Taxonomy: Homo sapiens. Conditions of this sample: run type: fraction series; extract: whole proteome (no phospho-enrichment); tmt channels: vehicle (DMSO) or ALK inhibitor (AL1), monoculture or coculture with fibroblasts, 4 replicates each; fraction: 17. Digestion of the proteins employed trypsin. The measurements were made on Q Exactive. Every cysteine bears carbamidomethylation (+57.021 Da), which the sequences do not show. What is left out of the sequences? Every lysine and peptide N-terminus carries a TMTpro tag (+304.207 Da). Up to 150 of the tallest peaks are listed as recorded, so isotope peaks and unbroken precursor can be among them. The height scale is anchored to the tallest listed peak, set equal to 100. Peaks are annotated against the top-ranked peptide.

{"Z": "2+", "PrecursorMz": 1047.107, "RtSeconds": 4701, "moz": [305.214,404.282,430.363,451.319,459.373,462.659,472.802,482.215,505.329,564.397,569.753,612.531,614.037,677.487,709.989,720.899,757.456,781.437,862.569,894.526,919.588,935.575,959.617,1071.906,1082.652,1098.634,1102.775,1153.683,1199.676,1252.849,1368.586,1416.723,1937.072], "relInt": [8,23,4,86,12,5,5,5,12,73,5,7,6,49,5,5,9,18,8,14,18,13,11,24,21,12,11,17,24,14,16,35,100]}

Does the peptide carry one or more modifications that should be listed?
No, none to report.

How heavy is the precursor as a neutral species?
The value is 2092.199 Da, the product of (m/z − 1.00728) and 2.

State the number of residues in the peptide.
12 amino acid residues.

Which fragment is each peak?
| m/z | ion |
|---|---|
| 305.214 | whole tag |
| 404.282 | b1 |
| 451.319 | y1 |
| 505.329 | b2 |
| 564.397 | y2 |
| 677.487 | y3 |
| 781.437 | b4 |
| 894.526 | b5 |
| 935.575 | y5 |
| 1098.634 | y6 |
| 1199.676 | y7 |
| 1416.723 | b9 |

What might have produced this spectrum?
  VTFELTYEELLK	0.99

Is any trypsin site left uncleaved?
Zero.

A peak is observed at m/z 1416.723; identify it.
The ion observed at m/z 1416.723 is b9. It represents the first 9 residues (VTFELTYEE), charge 1+.